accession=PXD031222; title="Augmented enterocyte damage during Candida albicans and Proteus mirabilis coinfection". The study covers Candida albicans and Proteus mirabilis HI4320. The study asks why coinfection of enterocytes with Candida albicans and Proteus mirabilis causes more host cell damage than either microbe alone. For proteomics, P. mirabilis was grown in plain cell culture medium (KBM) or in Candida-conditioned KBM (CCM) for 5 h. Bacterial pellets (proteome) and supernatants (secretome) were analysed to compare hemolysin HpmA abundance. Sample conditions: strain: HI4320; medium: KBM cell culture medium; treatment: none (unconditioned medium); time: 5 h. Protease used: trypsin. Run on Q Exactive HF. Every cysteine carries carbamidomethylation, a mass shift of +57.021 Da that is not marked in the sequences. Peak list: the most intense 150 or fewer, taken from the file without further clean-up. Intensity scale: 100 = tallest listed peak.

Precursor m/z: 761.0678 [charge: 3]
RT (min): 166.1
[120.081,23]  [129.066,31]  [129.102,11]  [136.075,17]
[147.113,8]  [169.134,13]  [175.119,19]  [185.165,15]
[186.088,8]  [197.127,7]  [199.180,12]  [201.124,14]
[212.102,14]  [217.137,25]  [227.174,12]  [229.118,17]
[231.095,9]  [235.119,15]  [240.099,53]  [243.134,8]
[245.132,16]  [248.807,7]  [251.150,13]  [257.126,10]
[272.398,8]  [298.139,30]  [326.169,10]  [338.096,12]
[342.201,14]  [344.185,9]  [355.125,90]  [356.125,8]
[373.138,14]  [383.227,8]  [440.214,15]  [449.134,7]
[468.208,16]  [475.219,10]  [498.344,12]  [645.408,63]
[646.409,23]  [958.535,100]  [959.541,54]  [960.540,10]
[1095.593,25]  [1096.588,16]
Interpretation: EQDLLMLTELHPTDFPLLR, 90%
Chemical formula: C103H165N25O31S | Calculated monoisotopic mass: 2280.1824 Da | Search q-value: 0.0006 | Protein match: Ribosomal RNA large subunit methyltransferase J (rlmJ, B4EZ76) | Position in protein: 110-128
Ions assigned: immonium F 120.081, y1 175.119, int(LL-CO) 199.180, int(DL-CO) 201.124, int(LM-CO) 217.137, int(LL) 227.174, int(DL) 229.118, int(TE) 231.095, int(HP) 235.119, b2-H2O 240.099, int(EL) 243.134, int(LM) 245.132, int(LH) 251.150, int(DLL) 342.201, b3-H2O 355.125, b3-H2O iso1 356.125, b3 373.138, b4-H2O 468.208, int(MLTE) 475.219, y4 498.344, y5 645.408, y5 iso1 646.409, y8 958.535, y8 iso1 959.541, y8 iso2 960.540, y9 1095.593, y9 iso1 1096.588